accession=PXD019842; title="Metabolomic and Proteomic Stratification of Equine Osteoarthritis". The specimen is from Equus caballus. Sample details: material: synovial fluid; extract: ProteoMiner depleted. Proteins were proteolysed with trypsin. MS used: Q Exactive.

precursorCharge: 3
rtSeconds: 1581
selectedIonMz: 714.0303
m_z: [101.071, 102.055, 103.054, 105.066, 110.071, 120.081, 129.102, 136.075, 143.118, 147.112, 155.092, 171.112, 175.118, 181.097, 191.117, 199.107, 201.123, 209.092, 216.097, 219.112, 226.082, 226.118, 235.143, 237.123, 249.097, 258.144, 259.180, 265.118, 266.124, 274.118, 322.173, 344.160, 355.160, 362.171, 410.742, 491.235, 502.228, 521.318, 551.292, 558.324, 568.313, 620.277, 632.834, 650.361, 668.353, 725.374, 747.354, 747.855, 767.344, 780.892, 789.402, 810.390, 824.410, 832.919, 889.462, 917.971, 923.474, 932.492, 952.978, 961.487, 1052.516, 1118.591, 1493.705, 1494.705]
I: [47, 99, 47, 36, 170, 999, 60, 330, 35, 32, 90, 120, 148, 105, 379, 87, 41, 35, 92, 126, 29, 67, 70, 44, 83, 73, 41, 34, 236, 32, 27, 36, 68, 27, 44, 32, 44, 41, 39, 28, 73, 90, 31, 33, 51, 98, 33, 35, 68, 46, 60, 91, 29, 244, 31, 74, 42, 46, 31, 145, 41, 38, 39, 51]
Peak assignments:
- 175.118: y1 +R
- 551.292: y4 +TFQ
- 410.742: y6++ +LR
- 568.313: y9++ +SVE
- 632.834: y10++ +E
- 668.353: y11++ +A
- 725.374: y12++ +N
- 789.402: y13++ +Q
- 832.919: y14++ +S
- 889.462: y15++ +L
- 917.971: y16++ +G
- 961.487: y17++ +S
- 219.112: b2 +AF
- 932.492: y7-NH3
- 1118.591: y9-NH3
- 780.892: y13-NH3++
- 824.410: y14-NH3++
- 952.978: y17-NH3++
- 191.117: a2
- 143.118: int. GL-CO
- 171.112: int. GL
- 201.123: int. LS
- 216.097: int. SQ
- 258.144: int. SGL
- 101.071: imm Q
- 102.055: imm E
- 120.081: imm F
Best match: AFSGLSQNAESVELRTFQR (confidence 99%)
Elemental formula: C92H146N28O31
Calculated monoisotopic mass: 2139.0709 Da
Error: -0.8 ppm
Share of listed intensity explained: 57%
From protein: Thrombospondin-4 (THBS4, F7E0P3)
Apparently also in the isolation window: HQPQEFPTYVEPTNEEIC(cam)EAFRK (4+), giving y1 147.112, b2 266.124, b4 491.235, y4 521.318, b5 620.277, y5 650.361, b6 767.344, y6 810.390, y7 923.474, y8 1052.516, y12 1493.705